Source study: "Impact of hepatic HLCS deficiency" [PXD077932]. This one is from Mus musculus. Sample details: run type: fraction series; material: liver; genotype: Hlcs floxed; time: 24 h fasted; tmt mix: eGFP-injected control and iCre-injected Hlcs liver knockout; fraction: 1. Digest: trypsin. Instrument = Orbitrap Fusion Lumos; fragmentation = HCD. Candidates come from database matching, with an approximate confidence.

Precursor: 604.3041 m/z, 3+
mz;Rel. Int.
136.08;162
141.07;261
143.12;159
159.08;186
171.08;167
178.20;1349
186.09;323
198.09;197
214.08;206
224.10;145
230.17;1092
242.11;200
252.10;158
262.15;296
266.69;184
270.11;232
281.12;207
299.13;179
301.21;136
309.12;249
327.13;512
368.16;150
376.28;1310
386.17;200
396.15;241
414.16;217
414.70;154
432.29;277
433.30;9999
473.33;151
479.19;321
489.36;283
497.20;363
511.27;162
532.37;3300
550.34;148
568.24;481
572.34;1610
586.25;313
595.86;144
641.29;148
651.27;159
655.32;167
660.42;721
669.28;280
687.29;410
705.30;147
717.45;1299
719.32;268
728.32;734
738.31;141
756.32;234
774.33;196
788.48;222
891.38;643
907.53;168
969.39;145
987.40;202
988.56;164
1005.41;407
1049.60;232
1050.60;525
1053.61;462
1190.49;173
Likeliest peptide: EGTGSTATSSGSAGGAVGK[+229.1629]
ID confidence: high, 90%
Modified residues: a TMT 6/10/11-plex tag on K19; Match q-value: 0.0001; Observed mass: 1809.890 Da; Order not shown by the fragments: E1-T8, S9-S12, G15-A16
Peak labels: a2 = 159.08; int(AGG) = 186.09; tag ion = 230.17; y3^2 = 266.69; b3-H2O = 270.11; b4-H2O = 327.13; y1 = 376.28; b5-H2O = 414.16; y2 = 433.30; y3 = 532.37; b7-H2O = 586.25; y5 = 660.42; b8-H2O = 687.29; b8 = 705.30; y6 = 717.45; b9-H2O = 774.33; y7 = 788.48; b12-H2O = 1005.41; b15-H2O = 1190.49